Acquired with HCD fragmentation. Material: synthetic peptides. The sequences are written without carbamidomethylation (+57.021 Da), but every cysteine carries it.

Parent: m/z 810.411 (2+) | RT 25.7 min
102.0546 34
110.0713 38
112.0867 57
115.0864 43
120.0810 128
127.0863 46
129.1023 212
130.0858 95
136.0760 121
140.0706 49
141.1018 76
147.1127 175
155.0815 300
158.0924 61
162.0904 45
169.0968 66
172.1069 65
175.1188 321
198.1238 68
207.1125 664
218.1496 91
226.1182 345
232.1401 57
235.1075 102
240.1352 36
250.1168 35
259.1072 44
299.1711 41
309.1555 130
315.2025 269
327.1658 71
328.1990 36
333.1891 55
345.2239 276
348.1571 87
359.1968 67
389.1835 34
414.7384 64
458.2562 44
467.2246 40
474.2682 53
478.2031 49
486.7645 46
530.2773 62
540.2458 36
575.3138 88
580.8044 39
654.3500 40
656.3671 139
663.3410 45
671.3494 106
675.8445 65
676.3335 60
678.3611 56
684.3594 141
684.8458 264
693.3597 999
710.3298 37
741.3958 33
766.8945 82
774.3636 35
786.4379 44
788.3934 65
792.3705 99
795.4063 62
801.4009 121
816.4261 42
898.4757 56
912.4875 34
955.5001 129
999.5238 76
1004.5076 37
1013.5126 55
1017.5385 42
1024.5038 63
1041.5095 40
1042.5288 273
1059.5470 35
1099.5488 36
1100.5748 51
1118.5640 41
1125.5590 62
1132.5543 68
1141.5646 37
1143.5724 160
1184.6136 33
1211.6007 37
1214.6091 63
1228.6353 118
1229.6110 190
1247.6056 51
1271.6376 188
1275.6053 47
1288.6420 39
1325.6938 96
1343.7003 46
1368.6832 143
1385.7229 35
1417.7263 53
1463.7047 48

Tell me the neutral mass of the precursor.
Multiplying (m/z − 1.00728) by 2 gives a neutral mass of 1618.807 Da.

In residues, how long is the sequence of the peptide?
Number of residues: 16.

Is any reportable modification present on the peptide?
No modification to report.

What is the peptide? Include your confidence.
SFPGATSGSPRTELGR (99%)

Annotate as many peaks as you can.
- 175.12: y1 +R
- 232.14: y2 +G
- 345.22: y3 +L
- 474.27: y4 +E
- 575.31: y5 +T
- 458.26: y8²⁺ +SPR
- 486.76: y9²⁺ +G
- 1059.55: y10 +S
- 530.28: y10²⁺
- 580.80: y11²⁺ +T
- 1385.72: y14 +PGA
- 693.36: y14²⁺
- 766.89: y15²⁺ +F
- 235.11: b2 +SF
- 389.18: b4 +PG
- 1275.61: b13
- 158.09: y1-NH3
- 328.20: y3-NH3
- 898.48: y8-NH3
- 955.50: y9-NH3
- 1042.53: y10-NH3
- 1143.57: y11-NH3
- 1214.61: y12-NH3
- 1271.64: y13-NH3
- 1368.68: y14-NH3
- 684.36: y14-H2O²⁺
- 684.85: y14-NH3²⁺
- 207.11: a2
- 1247.61: a13
- 801.40: precursor-H2O²⁺
- 127.09: internal PG-CO
- 155.08: internal PG
- 226.12: internal PGA
- 327.17: internal PGAT
- 102.05: imm(E)
- 112.09: imm(R-NH3)
- 120.08: imm(F)